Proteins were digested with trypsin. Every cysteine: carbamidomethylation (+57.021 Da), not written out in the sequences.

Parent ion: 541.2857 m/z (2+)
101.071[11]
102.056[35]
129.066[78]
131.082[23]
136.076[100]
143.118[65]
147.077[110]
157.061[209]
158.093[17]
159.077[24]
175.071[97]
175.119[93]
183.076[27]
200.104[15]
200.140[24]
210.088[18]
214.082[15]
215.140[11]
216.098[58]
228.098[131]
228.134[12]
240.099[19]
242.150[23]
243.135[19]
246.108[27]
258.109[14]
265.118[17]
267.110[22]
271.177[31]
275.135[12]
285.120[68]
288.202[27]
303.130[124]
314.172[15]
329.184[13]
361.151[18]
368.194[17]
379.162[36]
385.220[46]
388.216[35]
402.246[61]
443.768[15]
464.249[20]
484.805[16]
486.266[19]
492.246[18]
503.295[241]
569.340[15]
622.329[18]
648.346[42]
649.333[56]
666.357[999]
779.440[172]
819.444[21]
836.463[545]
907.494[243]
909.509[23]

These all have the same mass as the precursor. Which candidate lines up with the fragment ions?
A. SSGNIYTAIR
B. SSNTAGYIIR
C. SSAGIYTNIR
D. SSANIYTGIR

The answer is C, SSAGIYTNIR.

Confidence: very strong
Peak annotations: 666.357 y(5), 836.463 y(7), 907.494 y(8), 503.295 y(4), 157.061 b(2)-18, 779.440 y(6), 228.098 b(3)-18, 303.130 b(4), 147.077 a(2), 136.076 imm. Y, 175.071 b(2), 175.119 y(1), 129.066 internal AG, 285.120 b(4)-18, 402.246 y(3), 216.098 internal TN, 649.333 y(5)-17, 385.220 y(3)-17, 648.346 y(5)-18, 379.162 internal YTN, 271.177 y(2)-17, 246.108 b(3), 288.202 y(2), 159.077 internal SA, 200.140 internal NI-28, 131.082 internal SA-28, 242.150 internal AGI, 486.266 y(4)-17, 361.151 internal YTN-18, 492.246 internal IYTN, 158.093 y(1)-17, 265.118 internal YT, 329.184 internal TNI, 228.134 internal NI, 275.135 a(4), 101.071 internal AG-28